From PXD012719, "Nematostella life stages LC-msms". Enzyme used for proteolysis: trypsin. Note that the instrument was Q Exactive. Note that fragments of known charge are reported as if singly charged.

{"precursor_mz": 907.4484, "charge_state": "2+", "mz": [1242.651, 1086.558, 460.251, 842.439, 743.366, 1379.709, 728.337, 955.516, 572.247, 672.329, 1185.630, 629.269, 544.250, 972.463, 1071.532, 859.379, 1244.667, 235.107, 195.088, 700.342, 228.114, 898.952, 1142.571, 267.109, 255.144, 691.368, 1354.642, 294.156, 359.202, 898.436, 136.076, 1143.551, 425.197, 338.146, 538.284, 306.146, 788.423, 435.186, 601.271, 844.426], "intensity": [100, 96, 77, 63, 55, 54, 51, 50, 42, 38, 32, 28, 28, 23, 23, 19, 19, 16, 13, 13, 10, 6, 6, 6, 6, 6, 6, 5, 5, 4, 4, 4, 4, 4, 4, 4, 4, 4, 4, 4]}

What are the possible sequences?
YAAEHGVMIVAPDTSPR, 0.99

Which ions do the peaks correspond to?
Y immonium = 136.076; int HG = 195.088; b2 = 235.107; y2-NH3 = 255.144; int EH = 267.109; int HGV = 294.156; b3 = 306.146; int AEH = 338.146; y3 = 359.202; int HGVM = 425.197; b4 = 435.186; y4 = 460.251; a5 = 544.250; b5 = 572.247; a6 = 601.271; b6 = 629.269; y6 = 672.329; a7 = 700.342; b7 = 728.337; y7 = 743.366; y8 = 842.439; b8 = 859.379; parent-H2O^2 = 898.436; y9 = 955.516; b9 = 972.463; b10 = 1071.532; y10 = 1086.558; b11 = 1142.571; y11 = 1185.630; y12 = 1242.651; b13 = 1354.642; y13 = 1379.709

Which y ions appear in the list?
y3, y4, y6, y7, y8, y9, y10, y11, y12 and y13.

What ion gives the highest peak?
What appears at m/z 1242.651 is y12, namely the last 12 residues (GVMIVAPDTSPR), charge 1+.